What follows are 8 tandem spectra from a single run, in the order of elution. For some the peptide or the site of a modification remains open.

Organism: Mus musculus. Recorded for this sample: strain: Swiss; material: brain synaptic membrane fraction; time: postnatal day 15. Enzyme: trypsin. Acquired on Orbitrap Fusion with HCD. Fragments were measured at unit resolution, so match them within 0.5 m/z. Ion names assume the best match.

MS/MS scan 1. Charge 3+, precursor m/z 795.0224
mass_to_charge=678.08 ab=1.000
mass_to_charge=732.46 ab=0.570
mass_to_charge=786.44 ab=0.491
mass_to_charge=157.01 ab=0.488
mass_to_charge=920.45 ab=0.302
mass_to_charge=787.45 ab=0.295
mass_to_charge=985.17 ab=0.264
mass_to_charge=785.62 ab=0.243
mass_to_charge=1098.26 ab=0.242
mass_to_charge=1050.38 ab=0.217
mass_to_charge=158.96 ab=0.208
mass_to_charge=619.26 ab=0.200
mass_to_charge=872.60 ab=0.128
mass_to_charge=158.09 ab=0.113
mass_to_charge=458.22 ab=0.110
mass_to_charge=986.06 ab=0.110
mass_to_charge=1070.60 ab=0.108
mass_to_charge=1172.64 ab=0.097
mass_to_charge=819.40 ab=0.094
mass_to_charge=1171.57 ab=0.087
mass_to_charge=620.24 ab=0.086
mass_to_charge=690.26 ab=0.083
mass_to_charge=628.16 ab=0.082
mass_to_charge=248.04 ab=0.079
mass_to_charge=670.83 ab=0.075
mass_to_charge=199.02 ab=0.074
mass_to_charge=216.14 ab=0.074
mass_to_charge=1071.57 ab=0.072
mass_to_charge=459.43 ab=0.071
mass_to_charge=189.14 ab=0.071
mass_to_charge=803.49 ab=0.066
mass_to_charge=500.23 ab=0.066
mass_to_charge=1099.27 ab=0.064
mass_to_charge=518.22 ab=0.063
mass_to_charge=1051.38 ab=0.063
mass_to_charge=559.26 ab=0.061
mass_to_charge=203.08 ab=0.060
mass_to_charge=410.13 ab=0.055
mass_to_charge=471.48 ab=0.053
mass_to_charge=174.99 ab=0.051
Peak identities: 157.01 = y1-H2O | 174.99 = y1 | 189.14 = b2 | 410.13 = y8++ | 559.26 = b6 | 619.26 = y6 | 620.24 = y6 M+1 | 628.16 = y19+++ | 732.46 = y7 | 819.40 = y8 | 985.17 = y20++ | 1050.38 = y11 | 1051.38 = y11 M+1 | 1098.26 = y22++
Top hit: STPESGESDKESVGSSSLGNEGSR
Confidence in the match: highly likely
Modifications: none; Theoretical neutral mass: 2382.0419 Da; Precursor error: +1.5 ppm; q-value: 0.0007

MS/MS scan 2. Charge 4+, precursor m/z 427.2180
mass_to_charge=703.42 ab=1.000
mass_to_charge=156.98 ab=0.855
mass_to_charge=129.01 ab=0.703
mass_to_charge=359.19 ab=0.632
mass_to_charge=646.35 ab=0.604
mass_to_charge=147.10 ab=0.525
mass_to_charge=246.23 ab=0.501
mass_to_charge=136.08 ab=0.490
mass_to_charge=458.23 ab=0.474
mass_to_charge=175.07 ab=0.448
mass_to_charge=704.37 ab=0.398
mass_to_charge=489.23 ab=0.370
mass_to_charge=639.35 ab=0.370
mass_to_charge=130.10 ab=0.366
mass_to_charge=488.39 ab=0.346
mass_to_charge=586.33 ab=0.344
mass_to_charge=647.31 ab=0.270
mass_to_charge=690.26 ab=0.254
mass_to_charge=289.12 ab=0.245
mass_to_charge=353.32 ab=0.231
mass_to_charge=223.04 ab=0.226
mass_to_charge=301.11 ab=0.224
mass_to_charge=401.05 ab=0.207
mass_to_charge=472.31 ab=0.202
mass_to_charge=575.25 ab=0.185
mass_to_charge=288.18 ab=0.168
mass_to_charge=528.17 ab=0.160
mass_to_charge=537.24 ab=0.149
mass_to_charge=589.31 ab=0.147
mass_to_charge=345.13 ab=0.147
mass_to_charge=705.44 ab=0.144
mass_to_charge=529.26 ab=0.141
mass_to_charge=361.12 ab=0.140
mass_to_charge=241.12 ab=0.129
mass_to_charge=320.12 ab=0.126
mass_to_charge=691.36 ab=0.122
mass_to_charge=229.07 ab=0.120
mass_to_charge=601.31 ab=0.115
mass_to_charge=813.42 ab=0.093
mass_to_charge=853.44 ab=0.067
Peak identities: 156.98 = y1-H2O | 175.07 = y1 | 229.07 = y2-NH3 | 246.23 = y2 | 288.18 = y5++ | 359.19 = y3 | 488.39 = y4 | 489.23 = y12+++ | 575.25 = y5 | 853.44 = b7-H2O
Top hit: QLRDTKEEMSELAR
Confidence in the match: highly likely
Modifications: none; Theoretical neutral mass: 1704.8465 Da; Precursor error: -2.1 ppm; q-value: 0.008

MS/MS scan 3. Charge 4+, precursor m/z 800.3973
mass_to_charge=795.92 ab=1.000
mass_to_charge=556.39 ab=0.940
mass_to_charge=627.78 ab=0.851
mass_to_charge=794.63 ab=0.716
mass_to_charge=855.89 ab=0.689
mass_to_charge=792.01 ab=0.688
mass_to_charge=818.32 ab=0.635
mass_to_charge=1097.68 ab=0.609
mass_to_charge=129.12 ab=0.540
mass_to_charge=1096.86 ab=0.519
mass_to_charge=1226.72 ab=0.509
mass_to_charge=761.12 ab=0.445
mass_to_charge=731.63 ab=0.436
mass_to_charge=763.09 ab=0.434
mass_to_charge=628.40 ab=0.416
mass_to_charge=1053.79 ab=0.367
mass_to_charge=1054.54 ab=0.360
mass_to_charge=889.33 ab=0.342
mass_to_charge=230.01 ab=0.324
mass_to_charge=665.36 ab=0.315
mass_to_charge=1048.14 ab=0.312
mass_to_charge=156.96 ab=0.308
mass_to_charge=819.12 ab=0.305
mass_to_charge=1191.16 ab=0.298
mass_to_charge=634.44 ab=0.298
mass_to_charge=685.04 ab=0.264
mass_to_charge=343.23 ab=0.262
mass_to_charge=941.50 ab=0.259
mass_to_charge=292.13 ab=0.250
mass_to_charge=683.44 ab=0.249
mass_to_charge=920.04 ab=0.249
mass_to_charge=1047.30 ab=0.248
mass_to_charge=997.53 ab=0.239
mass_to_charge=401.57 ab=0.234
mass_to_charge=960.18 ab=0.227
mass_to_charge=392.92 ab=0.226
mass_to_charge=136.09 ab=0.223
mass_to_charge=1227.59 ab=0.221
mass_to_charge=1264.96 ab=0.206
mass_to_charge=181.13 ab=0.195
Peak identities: 136.09 = immonium Y | 156.96 = y1-H2O | 292.13 = b2 | 401.57 = y7++ | 628.40 = y17+++ | 634.44 = b5 | 665.36 = y6 | 731.63 = y20+++ | 761.12 = y21+++ | 794.63 = y22+++ | 795.92 = precursor-H2O++++ | 818.32 = b7 or y23+++ | 855.89 = y24+++ | 889.33 = y8 | 941.50 = y17++ | 1096.86 = y20++ | 1191.16 = y22++ | 1226.72 = y23++
Top hit: YKDNIIATSPVDSNHQQATLLSHTSSSQR
Confidence in the match: highly likely
Modifications: none; Theoretical neutral mass: 3197.5701 Da; Precursor error: -3.1 ppm; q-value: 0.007

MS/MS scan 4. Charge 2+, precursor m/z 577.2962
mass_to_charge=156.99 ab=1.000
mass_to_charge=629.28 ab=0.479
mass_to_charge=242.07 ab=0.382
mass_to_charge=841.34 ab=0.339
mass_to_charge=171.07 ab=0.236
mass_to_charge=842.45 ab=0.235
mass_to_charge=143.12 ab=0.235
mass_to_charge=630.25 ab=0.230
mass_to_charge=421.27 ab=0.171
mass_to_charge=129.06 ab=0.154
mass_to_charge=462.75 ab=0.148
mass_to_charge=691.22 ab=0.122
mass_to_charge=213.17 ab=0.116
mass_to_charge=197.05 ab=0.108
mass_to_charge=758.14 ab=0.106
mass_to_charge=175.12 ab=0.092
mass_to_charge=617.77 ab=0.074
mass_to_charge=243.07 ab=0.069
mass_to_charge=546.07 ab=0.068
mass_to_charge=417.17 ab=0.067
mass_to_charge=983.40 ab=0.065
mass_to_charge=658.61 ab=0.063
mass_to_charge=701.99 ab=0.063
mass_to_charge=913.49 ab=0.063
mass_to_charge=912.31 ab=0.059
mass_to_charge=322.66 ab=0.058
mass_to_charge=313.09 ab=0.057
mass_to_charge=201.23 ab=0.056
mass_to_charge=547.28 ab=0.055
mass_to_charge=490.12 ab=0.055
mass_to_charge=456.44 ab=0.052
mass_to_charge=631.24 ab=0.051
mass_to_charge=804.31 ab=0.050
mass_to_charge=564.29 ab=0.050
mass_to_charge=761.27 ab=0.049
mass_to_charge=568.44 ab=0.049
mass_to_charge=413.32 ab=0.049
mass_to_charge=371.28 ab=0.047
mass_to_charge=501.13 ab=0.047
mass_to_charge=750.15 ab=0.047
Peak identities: 143.12 = a2 | 156.99 = y1-H2O | 171.07 = b2 | 175.12 = y1 | 242.07 = b3 | 313.09 = b4 | 417.17 = y3 | 421.27 = y7++ | 568.44 = precursor-H2O++ | 629.28 = y5 | 630.25 = y5 M+1 | 841.34 = y7 | 842.45 = y7 M+1 | 912.31 = y8 | 983.40 = y9
Top hit: GLAAPDPDLER
Confidence in the match: almost certain
Modifications: none; Theoretical neutral mass: 1152.5775 Da; Precursor error: +0.3 ppm; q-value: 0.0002

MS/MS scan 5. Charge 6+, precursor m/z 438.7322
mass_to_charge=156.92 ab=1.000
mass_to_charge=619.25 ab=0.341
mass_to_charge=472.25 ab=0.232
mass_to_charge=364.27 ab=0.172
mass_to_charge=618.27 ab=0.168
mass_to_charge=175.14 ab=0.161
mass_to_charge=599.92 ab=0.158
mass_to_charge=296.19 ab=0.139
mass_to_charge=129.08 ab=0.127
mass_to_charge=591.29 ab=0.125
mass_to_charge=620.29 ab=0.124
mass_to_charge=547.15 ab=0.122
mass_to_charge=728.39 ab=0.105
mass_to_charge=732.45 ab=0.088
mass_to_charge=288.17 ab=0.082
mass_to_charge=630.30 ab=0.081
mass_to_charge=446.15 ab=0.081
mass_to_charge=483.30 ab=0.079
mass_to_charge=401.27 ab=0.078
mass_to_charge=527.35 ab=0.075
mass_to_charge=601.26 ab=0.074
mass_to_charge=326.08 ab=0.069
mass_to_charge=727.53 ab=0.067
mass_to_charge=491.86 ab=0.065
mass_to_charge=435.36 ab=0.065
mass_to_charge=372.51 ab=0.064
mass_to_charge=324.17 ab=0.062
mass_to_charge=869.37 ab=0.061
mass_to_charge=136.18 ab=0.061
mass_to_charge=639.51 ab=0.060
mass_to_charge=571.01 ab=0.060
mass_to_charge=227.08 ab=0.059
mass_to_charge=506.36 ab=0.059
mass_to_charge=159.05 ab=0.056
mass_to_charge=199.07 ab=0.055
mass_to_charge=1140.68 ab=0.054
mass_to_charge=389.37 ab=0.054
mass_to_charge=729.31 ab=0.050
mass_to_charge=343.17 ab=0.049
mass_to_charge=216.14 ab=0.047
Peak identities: 156.92 = y1-H2O | 175.14 = y1 | 326.08 = b3-NH3 | 343.17 = b3 | 389.37 = y3 | 435.36 = y9++ | 446.15 = y4 | 491.86 = y10++ | 527.35 = y11++ | 547.15 = y5 | 599.92 = y17+++ | 601.26 = y6-NH3 | 618.27 = y6 | 619.25 = b17-H2O+++ | 630.30 = y13-H2O++ | 639.51 = y13++ | 728.39 = b20+++ | 732.45 = y14++ | 869.37 = y9 | 1140.68 = y12
Top hit: VSRVEFLPVHWHSALGGHATGVDR
Confidence in the match: almost certain
Modifications: none; Theoretical neutral mass: 2626.3517 Da; Precursor error: -0.8 ppm; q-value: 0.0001

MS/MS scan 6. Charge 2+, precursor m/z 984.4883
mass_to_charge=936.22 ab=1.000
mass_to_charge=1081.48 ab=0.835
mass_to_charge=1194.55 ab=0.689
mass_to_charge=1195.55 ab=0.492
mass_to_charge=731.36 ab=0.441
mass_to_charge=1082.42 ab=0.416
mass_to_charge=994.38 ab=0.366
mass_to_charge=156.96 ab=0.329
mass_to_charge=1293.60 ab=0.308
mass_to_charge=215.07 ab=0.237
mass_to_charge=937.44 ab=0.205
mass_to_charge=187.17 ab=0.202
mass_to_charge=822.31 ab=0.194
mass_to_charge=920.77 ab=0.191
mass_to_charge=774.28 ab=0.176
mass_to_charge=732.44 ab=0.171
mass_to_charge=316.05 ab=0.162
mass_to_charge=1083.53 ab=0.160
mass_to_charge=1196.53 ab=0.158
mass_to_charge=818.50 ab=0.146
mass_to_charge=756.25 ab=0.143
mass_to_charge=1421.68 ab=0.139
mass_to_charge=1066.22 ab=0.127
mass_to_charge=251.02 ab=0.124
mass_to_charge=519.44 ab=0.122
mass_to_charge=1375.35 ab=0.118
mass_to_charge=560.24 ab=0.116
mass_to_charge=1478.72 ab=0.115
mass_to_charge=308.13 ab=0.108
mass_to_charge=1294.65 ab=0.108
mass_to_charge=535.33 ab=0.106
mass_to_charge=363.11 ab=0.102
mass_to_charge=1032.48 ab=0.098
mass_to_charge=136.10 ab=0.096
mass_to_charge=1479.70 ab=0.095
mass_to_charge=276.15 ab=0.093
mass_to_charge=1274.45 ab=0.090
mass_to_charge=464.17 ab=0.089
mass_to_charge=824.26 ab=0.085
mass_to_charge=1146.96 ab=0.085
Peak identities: 156.96 = y1-H2O | 187.17 = a2 | 215.07 = b2 | 276.15 = y2 | 316.05 = b3 | 363.11 = y3 | 464.17 = y4 | 535.33 = y5 | 756.25 = b8-H2O | 774.28 = b8 | 822.31 = y8 | 994.38 = y10 | 1081.48 = y11 | 1082.42 = y11 M+1 | 1194.55 = y12 | 1195.55 = y12 M+1 | 1293.60 = y13 | 1294.65 = y13 M+1 | 1421.68 = y14 | 1478.72 = y15 | 1479.70 = y15 M+1
Top hit: TLTSSGQVISGDACIATSTR
Confidence in the match: almost certain
Modifications: none; Theoretical neutral mass: 1966.9630 Da; Precursor error: -0.5 ppm; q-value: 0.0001

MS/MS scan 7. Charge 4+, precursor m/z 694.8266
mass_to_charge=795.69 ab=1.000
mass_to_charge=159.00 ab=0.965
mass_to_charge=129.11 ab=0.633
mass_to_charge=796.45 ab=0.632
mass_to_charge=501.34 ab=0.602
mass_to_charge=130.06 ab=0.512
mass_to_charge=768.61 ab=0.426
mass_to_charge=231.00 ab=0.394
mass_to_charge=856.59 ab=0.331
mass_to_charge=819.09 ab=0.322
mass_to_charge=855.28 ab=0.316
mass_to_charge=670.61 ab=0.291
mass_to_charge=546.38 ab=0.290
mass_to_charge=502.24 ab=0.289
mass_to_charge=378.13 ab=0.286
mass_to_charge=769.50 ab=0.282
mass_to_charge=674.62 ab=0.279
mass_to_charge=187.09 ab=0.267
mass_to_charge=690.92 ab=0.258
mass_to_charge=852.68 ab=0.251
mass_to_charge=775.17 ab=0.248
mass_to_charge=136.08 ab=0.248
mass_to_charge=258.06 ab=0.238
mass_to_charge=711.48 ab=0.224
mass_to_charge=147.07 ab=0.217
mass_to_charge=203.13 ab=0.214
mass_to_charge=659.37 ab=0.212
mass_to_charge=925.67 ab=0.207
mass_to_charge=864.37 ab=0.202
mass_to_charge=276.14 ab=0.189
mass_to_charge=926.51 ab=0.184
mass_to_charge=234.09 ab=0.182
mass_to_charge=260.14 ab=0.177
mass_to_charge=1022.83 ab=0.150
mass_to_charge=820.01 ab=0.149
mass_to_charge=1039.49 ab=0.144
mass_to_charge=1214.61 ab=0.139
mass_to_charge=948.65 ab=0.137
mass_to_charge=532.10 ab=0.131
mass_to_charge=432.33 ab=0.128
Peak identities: none
Top hit: no reliable match

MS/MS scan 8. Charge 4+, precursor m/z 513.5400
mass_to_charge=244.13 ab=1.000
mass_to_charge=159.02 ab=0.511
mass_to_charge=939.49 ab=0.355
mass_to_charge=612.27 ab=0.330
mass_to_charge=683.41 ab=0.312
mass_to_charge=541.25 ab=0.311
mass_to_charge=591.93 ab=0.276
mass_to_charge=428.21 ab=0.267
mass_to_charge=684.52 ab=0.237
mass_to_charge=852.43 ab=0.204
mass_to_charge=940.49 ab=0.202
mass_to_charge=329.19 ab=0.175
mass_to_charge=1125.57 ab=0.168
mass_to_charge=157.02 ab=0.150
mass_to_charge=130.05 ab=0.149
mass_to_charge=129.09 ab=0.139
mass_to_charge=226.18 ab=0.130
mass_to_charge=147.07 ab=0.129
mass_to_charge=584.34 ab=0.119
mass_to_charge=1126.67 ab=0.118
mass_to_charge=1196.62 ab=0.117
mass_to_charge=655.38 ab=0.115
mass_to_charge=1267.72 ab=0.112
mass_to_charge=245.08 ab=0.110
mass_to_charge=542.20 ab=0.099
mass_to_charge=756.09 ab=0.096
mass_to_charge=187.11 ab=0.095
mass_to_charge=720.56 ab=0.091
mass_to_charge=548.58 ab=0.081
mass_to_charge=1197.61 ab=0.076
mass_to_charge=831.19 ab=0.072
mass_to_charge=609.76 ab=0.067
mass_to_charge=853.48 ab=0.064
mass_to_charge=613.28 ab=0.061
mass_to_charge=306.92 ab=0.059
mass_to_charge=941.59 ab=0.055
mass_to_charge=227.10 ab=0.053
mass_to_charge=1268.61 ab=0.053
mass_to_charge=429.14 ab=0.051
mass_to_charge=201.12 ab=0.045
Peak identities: none
Top hit: none found